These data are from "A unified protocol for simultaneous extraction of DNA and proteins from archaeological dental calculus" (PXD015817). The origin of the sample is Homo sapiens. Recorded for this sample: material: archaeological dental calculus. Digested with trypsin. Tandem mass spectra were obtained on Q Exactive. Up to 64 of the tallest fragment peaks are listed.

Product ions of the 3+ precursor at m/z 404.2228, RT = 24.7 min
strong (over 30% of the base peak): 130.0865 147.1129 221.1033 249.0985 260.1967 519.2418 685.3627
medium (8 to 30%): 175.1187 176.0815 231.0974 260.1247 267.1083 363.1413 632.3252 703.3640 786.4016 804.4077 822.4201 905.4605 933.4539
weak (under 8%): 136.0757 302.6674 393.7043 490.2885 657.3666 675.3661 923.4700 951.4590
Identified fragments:
147.1129: y1
260.1967: y2
490.2885: y4
267.1083: b2
822.4201: b7
951.4590: b8
130.0865: y1-NH3
249.0985: b2-H2O
363.1413: b3-H2O
519.2418: b4-H2O
260.1247: b4-H2O++
632.3252: b5-H2O
703.3640: b6-H2O
804.4077: b7-H2O
933.4539: b8-H2O
923.4700: a8
231.0974: int. TE
Proposed peptide: EHNRLATELK
How sure: 99%
Runners-up: none found
Chemical formula: C51H87N17O17
Calculated mass: 1209.6466 Da
Precursor error: -0.0 ppm
Explained intensity: 74%
Protein match: Myeloperoxidase (MPO, P05164)
Residues: 422-431
Organism: Homo sapiens
Neutral mass: 1209.647 Da
Residues the ladder does not order: E1-H2, N3-A6